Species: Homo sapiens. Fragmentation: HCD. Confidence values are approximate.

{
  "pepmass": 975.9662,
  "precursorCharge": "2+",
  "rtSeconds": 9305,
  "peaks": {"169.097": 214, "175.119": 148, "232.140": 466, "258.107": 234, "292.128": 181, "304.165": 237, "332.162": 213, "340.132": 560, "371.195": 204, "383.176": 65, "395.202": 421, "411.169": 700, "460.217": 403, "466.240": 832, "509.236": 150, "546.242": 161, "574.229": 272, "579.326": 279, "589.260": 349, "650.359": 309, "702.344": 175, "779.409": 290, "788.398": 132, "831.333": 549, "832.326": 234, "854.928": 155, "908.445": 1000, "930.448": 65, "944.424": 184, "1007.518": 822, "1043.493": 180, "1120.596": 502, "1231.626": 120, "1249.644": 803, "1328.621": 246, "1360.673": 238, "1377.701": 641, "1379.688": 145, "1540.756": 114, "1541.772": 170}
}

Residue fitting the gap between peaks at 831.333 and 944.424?
Taking the difference yields 113.091, in agreement with leucine or isoleucine (L/I), residue mass 113.084.

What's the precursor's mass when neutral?
1949.918 Da, which is the difference m/z − 1.00728 multiplied by 2.

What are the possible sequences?
- [Gln->pyro-Glu]-QMPAYQELVEEAIAYGR: high

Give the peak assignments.
175.119	y1
232.140	y2
395.202	y3
466.240	y4
579.326	y5
650.359	y6
779.409	y7
908.445	y8
1007.518	y9
1120.596	y10
1249.644	y11
1377.701	y12
1540.756	y13
854.928	y15(2+)
340.132	b3
411.169	b4
574.229	b5
831.333	b7
944.424	b8
1043.493	b9
1231.626	y11-H2O
1360.673	y12-NH3
383.176	a4
169.097	int(PA)
258.107	int(QE)
292.128	int(YQ)
332.162	int(PAY)
371.195	int(QEL)
460.217	int(PAYQ)
589.260	int(PAYQE)
702.344	int(PAYQEL)
1541.772	y13 M+1

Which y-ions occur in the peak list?
y1, y2, y3, y4, y5, y6, y7, y8, y9, y10, y11, y12, y13 and y15.